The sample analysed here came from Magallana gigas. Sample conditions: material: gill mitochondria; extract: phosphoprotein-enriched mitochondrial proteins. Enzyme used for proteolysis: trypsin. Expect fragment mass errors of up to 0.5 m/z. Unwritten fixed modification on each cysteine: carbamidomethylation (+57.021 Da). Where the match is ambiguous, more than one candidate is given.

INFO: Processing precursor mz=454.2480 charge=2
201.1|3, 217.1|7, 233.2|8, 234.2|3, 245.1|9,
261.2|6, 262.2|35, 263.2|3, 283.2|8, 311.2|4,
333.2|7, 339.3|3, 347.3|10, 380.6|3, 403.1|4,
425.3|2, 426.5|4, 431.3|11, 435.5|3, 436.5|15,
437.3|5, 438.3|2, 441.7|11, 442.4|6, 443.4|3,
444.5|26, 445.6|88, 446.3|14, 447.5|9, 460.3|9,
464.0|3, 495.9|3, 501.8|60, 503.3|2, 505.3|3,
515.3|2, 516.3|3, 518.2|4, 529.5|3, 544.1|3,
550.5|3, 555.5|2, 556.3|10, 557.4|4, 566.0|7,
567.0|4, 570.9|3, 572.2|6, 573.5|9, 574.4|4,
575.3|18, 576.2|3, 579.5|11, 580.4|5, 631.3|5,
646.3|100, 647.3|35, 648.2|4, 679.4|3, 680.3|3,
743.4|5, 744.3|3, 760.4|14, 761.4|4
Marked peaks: y3+ at 347.3, y4+ at 460.3, y5+ at 575.3, y6+ at 646.3, y7+ at 760.4, b2+ at 262.2, b3+ at 333.2, y4-H2O+ at 442.4, b2-NH3+ at 245.1, b6-NH3+ at 631.3, precursor-H2O++ at 445.6, y5+ isotope at 576.2, y6+ isotope at 647.3
Best candidate: FNADLSLK, 0.99
Chemical formula: C41H66N10O13; Theoretical neutral mass: 906.4811 Da; Mass error: +0.4 ppm; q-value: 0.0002; Neutral mass: 906.481 Da; Stretches of unproven order: S6-K8